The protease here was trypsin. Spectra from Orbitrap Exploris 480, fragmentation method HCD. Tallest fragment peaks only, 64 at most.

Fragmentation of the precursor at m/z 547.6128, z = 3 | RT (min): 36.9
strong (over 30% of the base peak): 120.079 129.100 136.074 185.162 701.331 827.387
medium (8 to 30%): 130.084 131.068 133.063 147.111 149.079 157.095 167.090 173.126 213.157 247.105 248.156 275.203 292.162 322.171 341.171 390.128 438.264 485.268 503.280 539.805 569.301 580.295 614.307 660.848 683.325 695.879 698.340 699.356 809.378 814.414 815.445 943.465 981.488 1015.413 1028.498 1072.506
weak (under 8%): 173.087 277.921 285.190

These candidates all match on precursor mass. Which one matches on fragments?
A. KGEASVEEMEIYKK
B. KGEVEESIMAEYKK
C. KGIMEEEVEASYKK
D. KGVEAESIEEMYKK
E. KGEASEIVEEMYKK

The answer is D. The counts of b and y ions that match are 3 for A, 4 for B, 3 for C, 10 for D and 7 for E.

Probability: 99%
Peak annotations:
y1-18: 129.100
b7: 701.331
y6: 827.387
Imm-Y: 136.074
y1: 147.111
y5: 698.340
y4: 569.301
b6: 614.307
b7-18: 683.325
y3: 438.264
int. EEM: 390.128
b5: 485.268
y1-17: 130.084
b9: 943.465
b8: 814.414
y2: 275.203
y6-18: 809.378
b10: 1072.506
y5-17^2: 341.171
b3: 285.190